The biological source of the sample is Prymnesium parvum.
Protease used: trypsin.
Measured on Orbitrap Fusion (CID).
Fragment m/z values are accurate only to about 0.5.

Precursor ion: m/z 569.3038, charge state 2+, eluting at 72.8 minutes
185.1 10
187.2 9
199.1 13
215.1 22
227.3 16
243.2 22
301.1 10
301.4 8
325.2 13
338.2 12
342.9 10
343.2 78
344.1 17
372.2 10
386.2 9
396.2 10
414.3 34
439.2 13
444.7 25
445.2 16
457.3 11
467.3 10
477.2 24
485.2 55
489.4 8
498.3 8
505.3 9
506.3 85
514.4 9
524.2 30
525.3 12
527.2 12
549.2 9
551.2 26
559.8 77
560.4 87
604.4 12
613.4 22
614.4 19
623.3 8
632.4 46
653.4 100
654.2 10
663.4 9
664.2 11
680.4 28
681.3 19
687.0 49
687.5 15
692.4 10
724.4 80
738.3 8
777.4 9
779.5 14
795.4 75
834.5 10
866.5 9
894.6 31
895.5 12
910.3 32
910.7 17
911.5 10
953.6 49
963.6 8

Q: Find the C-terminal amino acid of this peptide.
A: R = arginine.

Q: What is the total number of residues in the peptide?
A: 11 residues long.

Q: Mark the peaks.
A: 506.3 (y4); 653.4 (y5); 724.4 (y6); 795.4 (y7); 866.5 (y8); 953.6 (y9); 185.1 (b2); 414.3 (b5); 485.2 (b6); 632.4 (b7); 963.6 (b10); 489.4 (y4-17); 396.2 (b5-18); 467.3 (b6-18); 777.4 (b8-18); 604.4 (a7); 325.2 (b4-18 or y3-18); 343.2 (y3 or b4); 560.4 (p-18^2); 654.2 (y5 isotope)

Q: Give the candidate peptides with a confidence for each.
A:
1. AISAAAFYPAR	99%

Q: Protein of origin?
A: Cilia-and flagella-associated protein 96 (AB1Y20_019646, A0AB34JRN5), residues 257 to 267.

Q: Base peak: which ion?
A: m/z 653.4, ion y5, the last 5 residues (FYPAR), charge 1+.

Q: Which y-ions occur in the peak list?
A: y4, y5, y6, y7, y8 and y9.